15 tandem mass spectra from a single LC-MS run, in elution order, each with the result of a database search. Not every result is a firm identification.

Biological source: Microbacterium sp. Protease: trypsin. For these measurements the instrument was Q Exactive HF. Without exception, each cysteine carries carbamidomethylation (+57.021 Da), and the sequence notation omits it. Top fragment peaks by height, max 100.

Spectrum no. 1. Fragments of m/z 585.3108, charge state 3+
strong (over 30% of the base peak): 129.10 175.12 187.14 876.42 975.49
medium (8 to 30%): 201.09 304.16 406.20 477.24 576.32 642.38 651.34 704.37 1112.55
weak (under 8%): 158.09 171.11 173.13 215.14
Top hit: KSLAELHVGDQVASGSR
Est. probability: 0.99
Modified residues: none
Observed mass: 1752.911 Da
Marked peaks: y9 (876.42), y10 (975.49), y1 (175.12), y5 (477.24), y7 (704.37), b6 (642.38), y4 (406.20), AE internal (201.09), y11 (1112.55), y6 (576.32), VA internal (171.11), y1-17 (158.09)

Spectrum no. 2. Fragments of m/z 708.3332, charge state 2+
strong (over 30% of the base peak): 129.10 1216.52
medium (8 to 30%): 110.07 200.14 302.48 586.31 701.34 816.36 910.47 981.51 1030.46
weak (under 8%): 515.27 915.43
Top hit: AKGEDVDDAPWGR
Est. probability: 0.99
Modified residues: none
Observed mass: 1414.652 Da
Marked peaks: y11 (1216.52), b2 (200.14), y7 (816.36), y5 (586.31), y9 (1030.46), y6 (701.34), y8 (915.43), y4 (515.27)

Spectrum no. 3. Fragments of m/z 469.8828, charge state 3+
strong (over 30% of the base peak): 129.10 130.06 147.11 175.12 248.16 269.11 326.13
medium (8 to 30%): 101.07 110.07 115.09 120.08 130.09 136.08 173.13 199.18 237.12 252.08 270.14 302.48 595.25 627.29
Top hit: MHGWTPATYDTK
Est. probability: 0.90
Modified residues: none
Observed mass: 1406.627 Da
Marked peaks: y1-18 (129.10), y2 (248.16), b2 (269.11), y1 (147.11), b3 (326.13), imm H (110.07), imm Y (136.08), y5 (627.29), y1-17 (130.09), b5-18 (595.25), TPA internal (270.14)

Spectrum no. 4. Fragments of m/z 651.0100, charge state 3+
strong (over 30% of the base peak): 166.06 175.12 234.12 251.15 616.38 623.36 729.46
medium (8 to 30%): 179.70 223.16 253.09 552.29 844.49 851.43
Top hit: IHDEVRGYHDISAIVAR
Est. probability: 0.90
Modified residues: none
Observed mass: 1950.008 Da
Marked peaks: b2 (251.15), y1 (175.12), y6 (616.38), y7 (729.46), y8 (844.49), HD internal (253.09), a2 (223.16)

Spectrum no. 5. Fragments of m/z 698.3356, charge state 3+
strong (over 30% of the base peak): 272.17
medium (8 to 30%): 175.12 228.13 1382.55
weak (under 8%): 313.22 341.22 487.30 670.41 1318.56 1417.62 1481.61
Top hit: GGLIVSCQAYPGEAM[+15.9949]RDPR
Est. probability: 0.60
Alternatives: something unlisted - 0.40
Observed mass: 2091.985 Da
Marked peaks: y2 (272.17), b3 (228.13), y1 (175.12), b4 (341.22), a4 (313.22)

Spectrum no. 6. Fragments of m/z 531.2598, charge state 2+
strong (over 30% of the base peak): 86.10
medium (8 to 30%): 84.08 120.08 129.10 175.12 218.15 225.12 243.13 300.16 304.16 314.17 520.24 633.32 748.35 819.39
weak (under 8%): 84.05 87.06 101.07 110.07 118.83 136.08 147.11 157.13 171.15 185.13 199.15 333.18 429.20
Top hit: [+42.0106]-SIADISEER
Est. probability: 0.99
Modified residues: acetylation on the N-terminus
Observed mass: 1060.505 Da
Marked peaks: imm L/I (86.10), b2-18 (225.12), y6 (748.35), y7 (819.39), y5 (633.32), y1 (175.12), y4 (520.24), b2 (243.13), IAD internal (300.16), b3 (314.17), y2 (304.16), imm E-18 (84.05), b4 (429.20), IA-28 internal (157.13), IA internal (185.13)

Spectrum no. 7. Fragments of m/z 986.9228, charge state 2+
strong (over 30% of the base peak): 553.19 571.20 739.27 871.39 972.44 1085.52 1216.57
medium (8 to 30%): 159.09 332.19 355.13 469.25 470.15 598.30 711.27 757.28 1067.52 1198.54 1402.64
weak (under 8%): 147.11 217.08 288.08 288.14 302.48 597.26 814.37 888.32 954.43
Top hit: [-17.0265]-QAGDDTWMLTGTDEHGQK
Est. probability: 0.99
Modified residues: cyclisation to pyroglutamate on the N-terminus
Observed mass: 1971.831 Da
Marked peaks: b6 (571.20), y10 (1085.52), y9 (972.44), b7-18 (739.27), b6-18 (553.19), y11 (1216.57), y8 (871.39), b7 (757.28), imm W (159.09), y12 (1402.64), y5 (598.30), y4 (469.25), b5 (470.15), y3 (332.19), y10-18 (1067.52), b4 (355.13), y11-18 (1198.54), TW internal (288.14), y1 (147.11), GDD internal (288.08), DT internal (217.08), y9-18 (954.43), b8 (888.32), y7 (814.37)

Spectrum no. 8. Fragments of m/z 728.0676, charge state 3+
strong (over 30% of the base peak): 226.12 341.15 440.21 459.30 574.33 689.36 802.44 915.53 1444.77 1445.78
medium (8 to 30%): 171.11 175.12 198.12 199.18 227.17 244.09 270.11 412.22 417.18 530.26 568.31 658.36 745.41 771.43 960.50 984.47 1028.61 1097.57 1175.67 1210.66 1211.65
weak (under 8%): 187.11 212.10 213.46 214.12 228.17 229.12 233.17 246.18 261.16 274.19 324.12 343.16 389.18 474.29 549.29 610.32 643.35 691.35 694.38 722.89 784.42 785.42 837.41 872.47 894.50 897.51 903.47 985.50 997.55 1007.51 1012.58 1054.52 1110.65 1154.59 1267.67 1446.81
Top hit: GLPQDVKPGDFLLIDDGKVR
Est. probability: 0.99
Modified residues: none
Observed mass: 2181.181 Da
Marked peaks: y7 (802.44), y6 (689.36), y8 (915.53), y4 (459.30), PQD internal (341.15), PQ internal (226.12), PQDV internal (440.21), y13 M+1 (1445.78), y5 (574.33), y13 (1444.77), y1 (175.12), PGD internal (270.11), PQ-28 internal (198.12), PQDVK internal (568.31), b2 (171.11), LL-28 internal (199.18), y9 (1028.61), QD internal (244.09), y10 (1175.67), PGDFL internal (530.26), PGDF internal (417.18), LL internal (227.17), y2 (274.19), FL internal (261.16), FL-28 internal (233.17), QDV internal (343.16), PGDFLL internal (643.35), y13(2+) (722.89), b11 (1154.59), b6 (610.32), y7-17 (785.42), y18-18(2+) (997.55), b12 (1267.67), b10 (1007.51), y8-18 (897.51), VK internal (228.17), y7-18 (784.42), ID internal (229.12)
Further peaks fit a co-eluting peptide: AKLILTNEVAGLGSAGDVVEVK (3+, m/z 728.41): y2 (246.18), y4 (474.29), y7 (745.41), y10 (960.50), b11 (1110.65)

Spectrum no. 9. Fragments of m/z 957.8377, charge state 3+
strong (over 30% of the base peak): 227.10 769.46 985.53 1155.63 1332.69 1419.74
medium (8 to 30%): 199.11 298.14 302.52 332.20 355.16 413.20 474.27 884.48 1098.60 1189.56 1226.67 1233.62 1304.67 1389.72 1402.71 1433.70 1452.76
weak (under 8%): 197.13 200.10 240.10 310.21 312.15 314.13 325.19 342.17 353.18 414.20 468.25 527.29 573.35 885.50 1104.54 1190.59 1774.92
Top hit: IAFFPDRAESVVSPEAGITDPVVAVER
Est. probability: 0.90
Modified residues: none
Observed mass: 2870.491 Da
Marked peaks: y7 (769.46), y9 (985.53), y11 (1155.63), b13 (1419.74), PE internal (227.10), b12 (1332.69), PEA internal (298.14), y14 (1452.76), y8 (884.48), PE-28 internal (199.11), VSPE internal (413.20), b11 (1233.62), y10 (1098.60), y12 (1226.67), b3 (332.20), y4 (474.27), b13-17 (1402.71), PEAG internal (355.16), SPE internal (314.13), b23-18(2+) (1190.59), PV internal (197.13), DPV internal (312.15)

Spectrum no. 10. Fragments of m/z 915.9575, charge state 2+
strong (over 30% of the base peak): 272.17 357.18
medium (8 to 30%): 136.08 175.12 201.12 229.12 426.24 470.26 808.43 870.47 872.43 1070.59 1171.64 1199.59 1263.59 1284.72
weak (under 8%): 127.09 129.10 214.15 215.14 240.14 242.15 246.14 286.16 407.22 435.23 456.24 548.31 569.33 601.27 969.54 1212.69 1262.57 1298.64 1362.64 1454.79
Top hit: DIQIVFQDPM[+15.9949]GALDPR
Est. probability: 0.90
Modified residues: oxidation on M10
Observed mass: 1829.900 Da
Marked peaks: y2 (272.17), b3 (357.18), b4 (470.26), a2 (201.12), b2 (229.12), y1 (175.12), y8-64 (808.43), y8 (872.43), IQ internal (242.15), b5 (569.33), PM[+15.9949]GALD internal (601.27), y11 (1262.57), IQ-28 internal (214.15)

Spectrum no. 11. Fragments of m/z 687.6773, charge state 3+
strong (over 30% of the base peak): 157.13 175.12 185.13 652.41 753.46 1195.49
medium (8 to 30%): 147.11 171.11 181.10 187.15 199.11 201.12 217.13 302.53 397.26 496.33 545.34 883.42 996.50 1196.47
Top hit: FPVYDDDLDDITGVVHLK
Est. probability: 0.90
Modified residues: none
Observed mass: 2060.010 Da
Marked peaks: y7 (753.46), b10 (1195.49), y6 (652.41), y1 (147.11), y3 (397.26), y4 (496.33), a2 (217.13)

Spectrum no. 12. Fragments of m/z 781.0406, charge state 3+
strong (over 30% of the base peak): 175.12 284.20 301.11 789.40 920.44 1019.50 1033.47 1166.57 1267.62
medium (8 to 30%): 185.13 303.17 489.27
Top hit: IGDQVDPYWTFVMYHNSLR
Est. probability: 0.90
Modified residues: none
Observed mass: 2340.100 Da
Marked peaks: y10 (1267.62), y1 (175.12), y7 (920.44), GDQ internal (301.11), y9 (1166.57), y8 (1019.50), y6 (789.40), y4 (489.27)

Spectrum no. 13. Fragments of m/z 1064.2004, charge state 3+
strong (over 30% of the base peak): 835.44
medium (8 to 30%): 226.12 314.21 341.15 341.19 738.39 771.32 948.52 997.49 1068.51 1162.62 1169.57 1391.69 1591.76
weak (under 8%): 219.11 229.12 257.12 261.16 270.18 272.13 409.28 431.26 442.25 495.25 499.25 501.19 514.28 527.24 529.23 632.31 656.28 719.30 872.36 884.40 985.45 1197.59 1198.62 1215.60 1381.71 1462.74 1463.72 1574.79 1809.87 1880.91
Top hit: VITPQDSVEDLIAFAEANDVDLPPQATHGK
Est. probability: 0.90
Modified residues: none
Observed mass: 3189.579 Da
Marked peaks: y8 (835.44), y7 (738.39), y9 (948.52), PQ internal (226.12), PQD internal (341.15), b3 (314.21), y13 (1391.69), y11 (1162.62), y15 (1591.76), y3 (341.19), y4 (442.25), y18 (1880.91), AF internal (219.11), PQDSVE internal (656.28), b11 (1197.59), b13 (1381.71), y17 (1809.87), PPQATH internal (632.31), VE internal (229.12), PPQAT internal (495.25), PQDSV internal (527.24), AEA internal (272.13)

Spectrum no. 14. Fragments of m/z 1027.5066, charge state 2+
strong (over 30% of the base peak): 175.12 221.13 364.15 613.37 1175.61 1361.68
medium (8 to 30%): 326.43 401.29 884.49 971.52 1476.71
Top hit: TFDLTDWGFSGVDPDLLR
Est. probability: 0.90
Modified residues: none
Observed mass: 2052.999 Da
Marked peaks: y5 (613.37), b3 (364.15), y11 (1175.61), y12 (1361.68), a2 (221.13), y1 (175.12), y9 (971.52), y13 (1476.71), y8 (884.49), y3 (401.29)

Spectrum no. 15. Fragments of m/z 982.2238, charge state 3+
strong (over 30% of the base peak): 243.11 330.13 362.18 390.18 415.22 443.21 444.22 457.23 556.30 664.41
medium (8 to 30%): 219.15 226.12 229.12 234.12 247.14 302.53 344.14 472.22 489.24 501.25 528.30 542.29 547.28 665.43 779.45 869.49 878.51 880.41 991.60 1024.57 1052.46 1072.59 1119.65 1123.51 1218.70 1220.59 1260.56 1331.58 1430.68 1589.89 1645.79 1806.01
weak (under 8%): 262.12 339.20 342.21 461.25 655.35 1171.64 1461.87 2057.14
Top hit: VDDIIVFPQLSKEELVQIVDLFTKR
Est. probability: 0.90
Modified residues: none
Protein: ATP-dependent Clp protease ATP-binding subunit (PWF71_14845, A0AAJ5VA97)
Observed mass: 2943.650 Da
Marked peaks: b3 (330.13), b4 (443.21), a4 (415.22), b5 (556.30), DDII internal (457.23), y5 (664.41), y9 (1119.65), y6 (779.45), y7 (878.51), DDI internal (344.14), a5 (528.30), y8 (991.60), y13 (1589.89), PQL internal (339.20)